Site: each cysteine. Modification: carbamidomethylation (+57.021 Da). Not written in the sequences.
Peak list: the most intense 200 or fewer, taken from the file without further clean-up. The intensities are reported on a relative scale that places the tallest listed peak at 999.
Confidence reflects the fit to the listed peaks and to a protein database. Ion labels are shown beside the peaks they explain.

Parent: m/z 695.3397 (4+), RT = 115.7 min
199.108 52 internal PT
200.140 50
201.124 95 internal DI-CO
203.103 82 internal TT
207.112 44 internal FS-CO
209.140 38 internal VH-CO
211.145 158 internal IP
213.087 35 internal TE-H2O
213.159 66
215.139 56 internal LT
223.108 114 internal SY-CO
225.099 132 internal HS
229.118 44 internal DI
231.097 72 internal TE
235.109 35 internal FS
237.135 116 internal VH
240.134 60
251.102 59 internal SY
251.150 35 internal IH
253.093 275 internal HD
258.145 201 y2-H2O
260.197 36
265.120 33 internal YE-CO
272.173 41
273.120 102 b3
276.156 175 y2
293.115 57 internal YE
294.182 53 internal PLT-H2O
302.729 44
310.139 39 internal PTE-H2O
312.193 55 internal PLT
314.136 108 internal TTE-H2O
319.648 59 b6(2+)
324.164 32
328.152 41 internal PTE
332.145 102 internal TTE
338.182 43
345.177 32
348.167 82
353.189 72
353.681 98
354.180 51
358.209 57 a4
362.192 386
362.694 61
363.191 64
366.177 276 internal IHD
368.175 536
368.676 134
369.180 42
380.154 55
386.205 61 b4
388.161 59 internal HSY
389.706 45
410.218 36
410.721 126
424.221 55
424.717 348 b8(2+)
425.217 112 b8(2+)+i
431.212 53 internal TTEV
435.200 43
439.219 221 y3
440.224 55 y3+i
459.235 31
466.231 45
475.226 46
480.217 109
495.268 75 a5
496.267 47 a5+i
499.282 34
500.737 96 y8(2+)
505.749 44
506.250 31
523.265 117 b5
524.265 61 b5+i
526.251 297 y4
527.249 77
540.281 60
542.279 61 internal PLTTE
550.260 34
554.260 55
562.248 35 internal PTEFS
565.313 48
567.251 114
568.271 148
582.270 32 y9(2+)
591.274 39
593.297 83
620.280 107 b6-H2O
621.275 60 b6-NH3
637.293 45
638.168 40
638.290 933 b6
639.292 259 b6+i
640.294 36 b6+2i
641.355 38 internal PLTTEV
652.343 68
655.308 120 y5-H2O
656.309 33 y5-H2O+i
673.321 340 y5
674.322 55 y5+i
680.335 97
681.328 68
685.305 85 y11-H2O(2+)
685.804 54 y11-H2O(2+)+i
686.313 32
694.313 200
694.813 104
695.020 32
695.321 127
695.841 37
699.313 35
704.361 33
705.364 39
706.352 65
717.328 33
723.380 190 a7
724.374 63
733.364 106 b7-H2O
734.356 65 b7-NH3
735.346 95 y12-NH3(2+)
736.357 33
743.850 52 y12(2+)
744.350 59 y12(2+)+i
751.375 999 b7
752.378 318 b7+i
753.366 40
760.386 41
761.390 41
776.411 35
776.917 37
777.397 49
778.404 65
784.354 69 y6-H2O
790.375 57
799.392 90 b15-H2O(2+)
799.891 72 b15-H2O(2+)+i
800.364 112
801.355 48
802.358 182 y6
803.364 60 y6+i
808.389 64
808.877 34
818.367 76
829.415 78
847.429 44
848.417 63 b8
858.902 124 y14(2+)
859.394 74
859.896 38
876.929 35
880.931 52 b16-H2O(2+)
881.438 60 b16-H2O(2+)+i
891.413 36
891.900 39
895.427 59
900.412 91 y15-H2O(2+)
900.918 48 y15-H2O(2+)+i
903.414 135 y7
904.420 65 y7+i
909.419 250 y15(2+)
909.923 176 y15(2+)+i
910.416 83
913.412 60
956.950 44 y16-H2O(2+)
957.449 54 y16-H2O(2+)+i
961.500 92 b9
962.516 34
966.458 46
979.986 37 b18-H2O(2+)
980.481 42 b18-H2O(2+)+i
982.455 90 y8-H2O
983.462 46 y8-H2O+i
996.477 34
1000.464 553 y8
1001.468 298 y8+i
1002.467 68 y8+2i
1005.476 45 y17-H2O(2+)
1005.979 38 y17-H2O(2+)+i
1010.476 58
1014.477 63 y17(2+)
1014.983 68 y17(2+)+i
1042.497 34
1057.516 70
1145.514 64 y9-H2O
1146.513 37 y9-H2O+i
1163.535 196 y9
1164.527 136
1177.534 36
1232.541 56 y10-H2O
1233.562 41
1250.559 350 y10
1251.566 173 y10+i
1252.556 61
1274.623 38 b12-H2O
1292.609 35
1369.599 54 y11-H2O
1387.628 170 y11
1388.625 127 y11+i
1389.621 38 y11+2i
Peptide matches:
1) ASNIHDIPLTTEVHSYPTEFSYEK (0.99)
Mods: none | Molecular formula: C125H184N30O42 | Monoisotopic mass: 2777.3184 Da | Precursor mass error: +4.0 ppm | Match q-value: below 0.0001 | Source protein: 63 kDa sperm flagellar membrane protein (CELE_ZC247.1, G5EBP5) | Organism: Caenorhabditis elegans | Observed mass: 2777.330 Da | Stretches of unproven order: A1-N3, T11-E12, E23-K24

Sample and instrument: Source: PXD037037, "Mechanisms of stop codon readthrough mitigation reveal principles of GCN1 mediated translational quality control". The study's record names Caenorhabditis elegans and Homo sapiens. Digestion of the proteins employed trypsin. Mass spectrometer: Q Exactive HF. Fragmentation method: HCD.